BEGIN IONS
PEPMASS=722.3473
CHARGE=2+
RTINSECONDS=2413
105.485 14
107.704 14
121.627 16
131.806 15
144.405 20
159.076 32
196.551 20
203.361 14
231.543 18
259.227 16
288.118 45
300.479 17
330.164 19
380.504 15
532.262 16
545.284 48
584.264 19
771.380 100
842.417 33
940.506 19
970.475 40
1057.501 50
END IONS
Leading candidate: TGEVSGAAPEPC[Carbamidomethyl]IR (prob. 99%)
Mods: carbamidomethylation on C12
Elemental formula: C59H98N18O22S
Theoretical neutral mass: 1442.6824 Da
Matched intensity: 61%
Backbone bonds with an ion: 7 of 13
Taxon: Sparus aurata
Observed mass: 1442.680 Da
Order not shown by the fragments: T1-G2, G6-A7, P9-E10, P11-R14
Interpreted peaks:
| m/z | ion |
|---|---|
| 159.076 | b2 |
| 288.118 | b3 |
| 545.284 | y4 |
| 584.264 | b7-18 |
| 771.380 | y6 |
| 842.417 | y7 |
| 970.475 | y9 |
| 1057.501 | y10 |

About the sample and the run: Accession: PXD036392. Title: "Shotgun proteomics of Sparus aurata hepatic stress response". The sample under study is from Sparus aurata. The sample: material: liver; trial: hypoxia; time: 48 h. Enzymatic digestion was performed using trypsin. Acquired on Q Exactive.